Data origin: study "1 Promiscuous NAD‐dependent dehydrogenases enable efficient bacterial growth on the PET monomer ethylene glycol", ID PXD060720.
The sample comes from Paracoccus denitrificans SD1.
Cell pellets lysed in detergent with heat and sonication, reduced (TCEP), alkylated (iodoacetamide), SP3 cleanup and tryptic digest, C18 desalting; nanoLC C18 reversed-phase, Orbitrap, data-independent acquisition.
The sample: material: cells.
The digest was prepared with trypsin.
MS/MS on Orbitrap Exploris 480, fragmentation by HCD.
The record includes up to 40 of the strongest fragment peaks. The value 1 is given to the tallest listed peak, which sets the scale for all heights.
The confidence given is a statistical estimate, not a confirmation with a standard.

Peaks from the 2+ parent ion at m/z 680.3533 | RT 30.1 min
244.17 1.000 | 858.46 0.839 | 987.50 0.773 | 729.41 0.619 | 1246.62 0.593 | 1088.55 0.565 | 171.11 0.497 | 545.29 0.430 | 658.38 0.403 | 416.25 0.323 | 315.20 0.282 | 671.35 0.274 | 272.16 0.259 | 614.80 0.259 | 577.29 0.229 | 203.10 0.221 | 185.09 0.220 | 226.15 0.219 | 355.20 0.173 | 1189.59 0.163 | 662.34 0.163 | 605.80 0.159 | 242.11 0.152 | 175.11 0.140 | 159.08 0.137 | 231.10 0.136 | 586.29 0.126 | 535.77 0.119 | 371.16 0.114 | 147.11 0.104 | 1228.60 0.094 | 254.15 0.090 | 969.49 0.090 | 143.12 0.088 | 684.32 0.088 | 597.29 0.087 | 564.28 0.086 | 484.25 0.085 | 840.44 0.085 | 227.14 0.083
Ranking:
1. IGTTEEAIETAPK, high, 99%
Mods: none | Chemical formula: C58H98N14O23 | Theoretical neutral mass: 1358.6929 Da | Share of listed intensity explained: 90% | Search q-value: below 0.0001 | Protein match: Leucine--tRNA ligase (leuS, A1B5Q5) | Protein positions: 287-299 | Precursor neutral mass: 1358.692 Da | Order taken from the database: none
Identified fragments:
- a2, 143.12
- y1, 147.11
- internal GT, 159.08
- b2, 171.11
- internal TT-CO, 175.11
- internal TT-H2O, 185.09
- internal TT, 203.10
- y2-H2O, 226.15
- y2-NH3, 227.14
- internal TE, 231.10
- y2, 244.17
- b3-H2O, 254.15
- b3, 272.16
- y3, 315.20
- b4-H2O, 355.20
- y4, 416.25
- y10-H2O++, 535.77
- y5, 545.29
- y11-H2O++, 586.29
- y12-H2O++, 614.80
- y6, 658.38
- p-H2O++, 671.35
- b7-H2O, 684.32
- y7, 729.41
- y8-H2O, 840.44
- y8, 858.46
- y9-H2O, 969.49
- y9, 987.50
- y10, 1088.55
- y11, 1189.59
- y12-H2O, 1228.60
- y12, 1246.62